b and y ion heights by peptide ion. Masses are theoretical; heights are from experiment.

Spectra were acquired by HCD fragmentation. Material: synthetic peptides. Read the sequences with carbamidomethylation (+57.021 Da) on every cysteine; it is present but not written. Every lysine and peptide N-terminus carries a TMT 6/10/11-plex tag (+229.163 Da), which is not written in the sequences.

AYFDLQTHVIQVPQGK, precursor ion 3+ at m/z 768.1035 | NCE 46
301.207	240	b_1
376.276	210	y_1
433.297	290	y_2
464.271	260	b_2
561.356	100	y_3
603.311	10	b_8^2+
611.339	130	b_3
658.409	410	y_4
726.366	999	b_4
757.477	40	y_5
839.450	240	b_5
967.509	200	b_6
1068.556	90	b_7

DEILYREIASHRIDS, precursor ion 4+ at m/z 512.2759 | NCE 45
106.050	60	y_1
221.077	30	y_2
314.164	70	y_5^2+
345.197	450	b_1
357.680	20	y_6^2+
474.240	999	b_2
490.262	190	y_4
510.290	340	b_6^2+
574.811	370	b_7^2+
587.324	380	b_3
627.321	190	y_5
631.353	100	b_8^2+
666.872	60	b_9^2+
673.844	50	y_11^2+
700.408	170	b_4
710.388	50	b_10^2+
714.353	150	y_6
730.386	60	y_12^2+
778.917	30	b_11^2+
785.390	100	y_7
863.471	50	b_5
898.474	10	y_8
1027.517	20	y_9
1148.615	20	b_7

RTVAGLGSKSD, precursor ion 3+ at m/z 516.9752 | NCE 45
134.045	110	y_1
193.639	150	b_1^2+
221.077	240	y_2
244.163	210	b_2^2+
293.697	110	b_3^2+
329.216	90	b_4^2+
357.727	480	b_5^2+
386.271	160	b_1
414.269	120	b_6^2+
442.779	170	b_7^2+
486.295	150	b_8^2+
487.319	80	b_2
578.335	330	y_3
586.387	130	b_3
657.424	120	b_4
665.367	330	y_4
714.446	450	b_5
722.388	999	y_5
827.530	70	b_6
835.472	70	y_6
884.552	120	b_7
892.494	170	y_7
963.531	50	y_8
971.584	200	b_8
1163.647	30	y_10

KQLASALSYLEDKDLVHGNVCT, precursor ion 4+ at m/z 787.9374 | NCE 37
280.096	200	y_2
294.218	60	b_1^2+
358.247	130	b_2^2+
414.789	110	b_3^2+
450.308	200	b_4^2+
493.824	190	b_5^2+
529.342	360	b_6^2+
585.884	360	b_7^2+
629.400	370	b_8^2+
687.288	150	y_6
710.932	200	b_9^2+
712.427	120	b_13^3+
750.770	999	b_14^3+
767.474	140	b_10^2+
788.464	789	b_15^3+
821.487	569	b_16^3+
831.995	60	b_11^2+
886.181	30	b_18^3+
889.509	130	b_12^2+
924.195	50	b_19^3+
1057.677	30	b_6
1125.651	100	b_14^2+
1182.193	60	b_15^2+
1231.727	60	b_16^2+

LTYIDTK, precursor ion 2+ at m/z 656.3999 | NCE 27
343.254	470	b_1
376.276	100	y_1
444.302	210	b_2
477.323	999	y_2
592.350	190	y_3
607.365	170	b_3
705.434	160	y_4
720.449	110	b_4
835.476	529	b_5
868.498	130	y_5
936.524	30	b_6
969.545	230	y_6

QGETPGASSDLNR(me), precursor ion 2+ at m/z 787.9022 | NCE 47
189.135	999	y_1
303.178	130	y_2
358.229	619	b_1
415.250	370	b_2
416.262	889	y_3
531.289	50	y_4
544.293	909	b_3
645.341	549	b_4
799.415	190	b_6
833.411	60	y_8
870.452	100	b_7
930.464	190	y_9
1031.512	50	y_10
1044.516	40	b_9
1159.543	90	b_10
1217.576	50	y_12